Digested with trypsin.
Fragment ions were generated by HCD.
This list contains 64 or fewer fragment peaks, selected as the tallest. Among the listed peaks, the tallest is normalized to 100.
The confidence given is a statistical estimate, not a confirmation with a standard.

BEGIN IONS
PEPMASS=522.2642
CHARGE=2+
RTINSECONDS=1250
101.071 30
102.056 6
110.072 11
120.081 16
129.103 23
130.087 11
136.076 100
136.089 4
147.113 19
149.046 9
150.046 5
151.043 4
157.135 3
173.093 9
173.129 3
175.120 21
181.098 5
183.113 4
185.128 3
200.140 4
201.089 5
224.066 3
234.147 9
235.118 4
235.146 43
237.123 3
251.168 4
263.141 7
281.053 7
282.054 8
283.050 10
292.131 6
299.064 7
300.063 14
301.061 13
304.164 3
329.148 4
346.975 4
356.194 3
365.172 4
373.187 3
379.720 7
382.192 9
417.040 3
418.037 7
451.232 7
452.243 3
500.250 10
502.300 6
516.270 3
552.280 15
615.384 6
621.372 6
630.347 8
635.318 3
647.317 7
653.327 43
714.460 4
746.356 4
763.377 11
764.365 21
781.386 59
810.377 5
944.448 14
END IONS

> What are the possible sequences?
1. VYQTTFER	0.99

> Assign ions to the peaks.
{"136.076": "Imm-Y", "781.386": "y6", "235.146": "a2", "653.327": "y5", "101.071": "Imm-Q", "175.120": "y1", "764.365": "y6-NH3", "120.081": "Imm-F", "552.280": "y4", "944.448": "y7", "763.377": "y6-H2O", "382.192": "y6-H2O++", "263.141": "b2", "451.232": "y3", "292.131": "internal YQ", "102.056": "Imm-E", "373.187": "b3-H2O", "304.164": "y2", "635.318": "y5-H2O"}

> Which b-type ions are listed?
b2.

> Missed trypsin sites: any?
None.